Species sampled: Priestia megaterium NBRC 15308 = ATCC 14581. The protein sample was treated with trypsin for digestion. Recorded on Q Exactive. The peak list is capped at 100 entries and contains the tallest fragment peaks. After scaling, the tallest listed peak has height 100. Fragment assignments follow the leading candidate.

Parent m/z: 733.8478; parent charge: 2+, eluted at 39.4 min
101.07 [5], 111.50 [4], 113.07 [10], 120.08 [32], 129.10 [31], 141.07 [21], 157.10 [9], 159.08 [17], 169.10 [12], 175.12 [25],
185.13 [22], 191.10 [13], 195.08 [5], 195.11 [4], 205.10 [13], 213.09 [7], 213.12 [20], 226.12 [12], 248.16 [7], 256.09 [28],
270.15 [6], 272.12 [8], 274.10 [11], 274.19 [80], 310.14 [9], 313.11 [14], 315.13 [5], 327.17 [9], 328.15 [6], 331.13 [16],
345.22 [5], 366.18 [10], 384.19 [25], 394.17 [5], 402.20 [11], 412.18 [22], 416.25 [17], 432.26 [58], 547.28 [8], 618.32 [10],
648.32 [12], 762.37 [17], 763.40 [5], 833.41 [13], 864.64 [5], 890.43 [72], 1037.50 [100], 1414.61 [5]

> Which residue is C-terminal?
Arginine, i.e. R.

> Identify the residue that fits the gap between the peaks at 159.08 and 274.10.
Subtraction gives 115.02, which matches the residue mass of aspartate (D) (115.03).

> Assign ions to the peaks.
175.12 y(1), 274.19 y(2), 345.22 y(3), 432.26 y(4), 547.28 y(5), 648.32 y(6), 762.37 y(7), 833.41 y(8), 890.43 y(9), 1037.50 y(10), 159.08 b(2), 274.10 b(3), 331.13 b(4), 141.07 b(2)-H2O, 256.09 b(3)-H2O, 313.11 b(4)-H2O, 412.18 b(5)-H2O, 129.10 internal GV-CO, 157.10 internal GV, 205.10 internal FG, 272.12 internal DGV, 120.08 imm. F

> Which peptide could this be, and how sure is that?
GTDGVFGANTDSAVR, confident, 99%

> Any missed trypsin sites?
There are none.